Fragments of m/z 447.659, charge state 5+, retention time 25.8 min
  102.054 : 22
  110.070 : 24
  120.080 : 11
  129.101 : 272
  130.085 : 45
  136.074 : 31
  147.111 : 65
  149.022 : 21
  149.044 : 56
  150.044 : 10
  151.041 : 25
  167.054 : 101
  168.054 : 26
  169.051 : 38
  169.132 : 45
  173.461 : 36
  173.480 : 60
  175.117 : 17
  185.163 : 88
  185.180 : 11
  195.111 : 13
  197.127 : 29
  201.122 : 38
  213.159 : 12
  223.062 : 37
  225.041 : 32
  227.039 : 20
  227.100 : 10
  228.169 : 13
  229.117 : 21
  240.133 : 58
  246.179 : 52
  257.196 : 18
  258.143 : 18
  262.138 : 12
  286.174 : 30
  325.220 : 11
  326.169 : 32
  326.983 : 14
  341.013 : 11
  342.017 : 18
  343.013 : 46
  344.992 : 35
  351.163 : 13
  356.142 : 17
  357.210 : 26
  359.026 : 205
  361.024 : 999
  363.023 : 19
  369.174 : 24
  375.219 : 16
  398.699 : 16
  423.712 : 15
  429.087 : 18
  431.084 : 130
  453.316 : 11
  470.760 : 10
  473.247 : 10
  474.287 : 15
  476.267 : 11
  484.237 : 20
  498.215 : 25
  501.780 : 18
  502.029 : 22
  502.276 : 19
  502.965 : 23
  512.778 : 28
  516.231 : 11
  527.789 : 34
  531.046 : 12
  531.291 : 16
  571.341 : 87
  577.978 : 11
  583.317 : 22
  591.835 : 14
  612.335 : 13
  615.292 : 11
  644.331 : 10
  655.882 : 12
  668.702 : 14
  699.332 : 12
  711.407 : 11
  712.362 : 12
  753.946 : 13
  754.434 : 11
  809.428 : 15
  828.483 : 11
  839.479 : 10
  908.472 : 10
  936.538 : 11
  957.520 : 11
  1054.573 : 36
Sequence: LVEKEEPVKKPEEKPVEVK
Assignment confidence: 0.99
Mods: none | Formula: C101H172N24O32 | Theoretical neutral mass: 2233.2569 Da | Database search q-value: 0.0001 | Neutral mass: 2233.259 Da
Labelled peaks: {"y1 +K": 147.111, "y2 +V": 246.179, "y3 +E": 375.219, "y4 +V": 474.287, "y5 +P": 571.341, "y5 2+": 286.174, "y7 +EK": 828.483, "y8 +E": 957.520, "y9 +P": 1054.573, "y9 2+": 527.789, "y10 2+ +K": 591.835, "y11 2+ +K": 655.882, "y13 2+ +PV": 753.946, "y13 3+": 502.965, "b2 +LV": 213.159, "y1-H2O": 129.101, "y1-NH3": 130.085, "y2-H2O": 228.169, "y3-H2O": 357.210, "y10-NH3 2+": 583.317, "a2": 185.163, "Imm-E": 102.054}

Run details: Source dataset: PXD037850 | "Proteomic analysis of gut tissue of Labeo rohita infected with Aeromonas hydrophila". Source organism: Labeo rohita. Experimental condition: material: intestine tissue; treatment: vehicle (PBS injection); time: 48 hours post infection. Cleaved with trypsin. Tandem mass spectra were obtained on Orbitrap Fusion by means of HCD fragmentation.